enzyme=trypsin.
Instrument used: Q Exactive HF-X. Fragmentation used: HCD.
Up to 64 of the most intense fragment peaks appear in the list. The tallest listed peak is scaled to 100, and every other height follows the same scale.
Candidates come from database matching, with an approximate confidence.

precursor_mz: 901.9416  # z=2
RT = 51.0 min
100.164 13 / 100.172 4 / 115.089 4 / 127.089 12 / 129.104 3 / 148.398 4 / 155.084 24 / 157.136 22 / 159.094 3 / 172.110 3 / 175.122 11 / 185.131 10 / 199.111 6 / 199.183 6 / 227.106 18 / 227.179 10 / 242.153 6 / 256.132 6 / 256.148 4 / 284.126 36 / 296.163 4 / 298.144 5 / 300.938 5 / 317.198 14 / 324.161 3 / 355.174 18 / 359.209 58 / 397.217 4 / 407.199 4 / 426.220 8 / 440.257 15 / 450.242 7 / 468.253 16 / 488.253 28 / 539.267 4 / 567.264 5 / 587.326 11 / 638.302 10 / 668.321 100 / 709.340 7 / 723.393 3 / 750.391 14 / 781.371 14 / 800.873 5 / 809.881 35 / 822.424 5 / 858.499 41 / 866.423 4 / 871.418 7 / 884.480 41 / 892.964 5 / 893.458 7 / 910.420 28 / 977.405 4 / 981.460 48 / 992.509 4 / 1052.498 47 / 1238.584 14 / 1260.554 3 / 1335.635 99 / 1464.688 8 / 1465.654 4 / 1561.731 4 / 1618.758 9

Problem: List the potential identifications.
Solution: {"AIGPEPWAAC[+57.0215]YVEPSR": "very high"}

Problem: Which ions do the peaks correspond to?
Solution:
175.122 → y(1)
359.209 → y(3)
488.253 → y(4)
587.326 → y(5)
750.391 → y(6)
910.420 → y(7)
981.460 → y(8)
1052.498 → y(9)
1238.584 → y(10)
1335.635 → y(11)
668.321 → y(11)²⁺
1464.688 → y(12)
1561.731 → y(13)
781.371 → y(13)²⁺
1618.758 → y(14)
809.881 → y(14)²⁺
866.423 → y(15)²⁺
185.131 → b(2)
242.153 → b(3)
468.253 → b(5)
822.424 → b(8)
893.458 → b(9)
800.873 → y(14)-H2O²⁺
450.242 → b(5)-H2O
157.136 → a(2)
440.257 → a(5)
127.089 → int GP-CO
155.084 → int GP
199.111 → int PE-CO
227.106 → int PE
284.126 → int GPE
324.161 → int PEP
397.217 → int IGPE
426.220 → int PWAA
159.094 → immonium W

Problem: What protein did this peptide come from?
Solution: Glycine--tRNA ligase alpha subunit (glyQ, A0A1D2K7X4, Brochothrix thermosphacta), residues 42 to 57.

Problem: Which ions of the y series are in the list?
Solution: y1, y3, y4, y5, y6, y7, y8, y9, y10, y11, y12, y13, y14 and y15.

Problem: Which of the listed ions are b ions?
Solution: b2, b3, b5, b8 and b9.

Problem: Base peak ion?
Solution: That peak, m/z 668.321, is y(11)²⁺: the last 11 residues (PWAACYVEPSR), charge 2+.